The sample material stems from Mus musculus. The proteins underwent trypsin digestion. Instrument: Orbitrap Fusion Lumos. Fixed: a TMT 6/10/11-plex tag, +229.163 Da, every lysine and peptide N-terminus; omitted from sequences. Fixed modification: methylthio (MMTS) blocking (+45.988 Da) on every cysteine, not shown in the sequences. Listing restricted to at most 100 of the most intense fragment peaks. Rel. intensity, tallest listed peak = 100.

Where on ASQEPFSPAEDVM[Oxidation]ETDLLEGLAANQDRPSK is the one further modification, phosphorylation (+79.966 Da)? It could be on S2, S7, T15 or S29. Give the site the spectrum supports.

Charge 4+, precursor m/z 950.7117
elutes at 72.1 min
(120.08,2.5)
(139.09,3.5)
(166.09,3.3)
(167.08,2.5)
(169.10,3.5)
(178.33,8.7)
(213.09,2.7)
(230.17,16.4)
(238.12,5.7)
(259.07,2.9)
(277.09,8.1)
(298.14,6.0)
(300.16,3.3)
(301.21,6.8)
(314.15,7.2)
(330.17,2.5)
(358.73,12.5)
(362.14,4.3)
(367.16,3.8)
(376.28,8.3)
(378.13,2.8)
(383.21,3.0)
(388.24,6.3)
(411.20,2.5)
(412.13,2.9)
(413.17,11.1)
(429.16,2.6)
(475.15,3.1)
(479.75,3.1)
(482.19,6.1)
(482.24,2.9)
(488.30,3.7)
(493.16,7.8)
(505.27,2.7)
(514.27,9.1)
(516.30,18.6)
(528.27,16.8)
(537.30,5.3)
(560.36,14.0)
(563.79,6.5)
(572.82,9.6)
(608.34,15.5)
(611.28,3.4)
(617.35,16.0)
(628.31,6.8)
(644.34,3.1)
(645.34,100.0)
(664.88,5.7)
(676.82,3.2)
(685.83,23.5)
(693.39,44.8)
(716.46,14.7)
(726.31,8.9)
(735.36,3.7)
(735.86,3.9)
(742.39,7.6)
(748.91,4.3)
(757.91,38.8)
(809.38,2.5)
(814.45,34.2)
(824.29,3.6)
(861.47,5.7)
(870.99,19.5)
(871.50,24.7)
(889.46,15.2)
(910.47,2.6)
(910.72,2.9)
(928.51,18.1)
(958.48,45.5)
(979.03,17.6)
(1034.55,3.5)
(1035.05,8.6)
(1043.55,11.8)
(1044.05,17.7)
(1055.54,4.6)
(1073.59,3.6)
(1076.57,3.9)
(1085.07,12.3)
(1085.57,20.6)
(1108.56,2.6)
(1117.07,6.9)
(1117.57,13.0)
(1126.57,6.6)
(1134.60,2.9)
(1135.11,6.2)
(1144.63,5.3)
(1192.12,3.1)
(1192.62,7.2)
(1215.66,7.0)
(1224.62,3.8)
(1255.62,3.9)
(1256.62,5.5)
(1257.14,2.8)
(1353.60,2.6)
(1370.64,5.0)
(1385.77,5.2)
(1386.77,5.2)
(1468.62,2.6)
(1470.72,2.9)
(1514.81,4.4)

S7, not S2, is consistent with b3 at 516.30, b4 at 645.34 and b6 at 889.46. The ions y16^2 at 979.03, y17^2 at 1043.55 and y18^2 at 1117.07 fit S7 and not T15. A modification at S7 accounts for y11^2 at 693.39, y12^2 at 757.91 and y13^2 at 814.45, whereas one at S29 does not. So it is S7: ASQEPFS[Phospho]PAEDVM[Oxidation]ETDLLEGLAANQDRPSK.

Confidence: 99%
Matched peaks: {"120.08": "imm F", "169.10": "int(PA)", "230.17": "intact tag", "259.07": "int(M[Oxidation]E-H2O)", "277.09": "int(M[Oxidation]E)", "298.14": "int(PAE)", "300.16": "int(LEG)", "301.21": "b1", "330.17": "int(TDL)", "358.73": "y4^2", "362.14": "int(DVM[Oxidation])", "376.28": "y1", "378.13": "int(M[Oxidation]ET)", "388.24": "b2", "412.13": "int(PFS[Phospho])", "413.17": "int(PAED)", "488.30": "a3", "493.16": "int(M[Oxidation]ETD)", "516.30": "b3", "537.30": "y7^2", "560.36": "y3", "572.82": "y8^2", "608.34": "y9^2", "617.35": "a4", "628.31": "b4-NH3", "645.34": "b4", "664.88": "y10^2", "693.39": "y11^2", "716.46": "y4", "742.39": "b5", "748.91": "y12-H2O^2", "757.91": "y12^2", "814.45": "y13^2", "861.47": "a6", "870.99": "y14^2", "871.50": "y14^2 iso1", "889.46": "b6", "928.51": "y15^2", "958.48": "b7-H3PO4", "979.03": "y16^2", "1034.55": "y17-H2O^2", "1035.05": "y17-NH3^2", "1043.55": "y17^2", "1044.05": "y17^2 iso1", "1055.54": "b8-H3PO4", "1073.59": "y7", "1085.07": "y18-CH4SO^2", "1085.57": "y18-CH4SO^2 iso1", "1108.56": "y18-NH3^2", "1117.07": "y18^2", "1117.57": "y18^2 iso1", "1126.57": "b9-H3PO4", "1144.63": "y8", "1215.66": "y9", "1255.62": "b10-H3PO4", "1256.62": "b10-H3PO4 iso1", "1353.60": "b10", "1370.64": "b11-H3PO4", "1385.77": "y11", "1386.77": "y11 iso1", "1468.62": "b11", "1514.81": "y12"}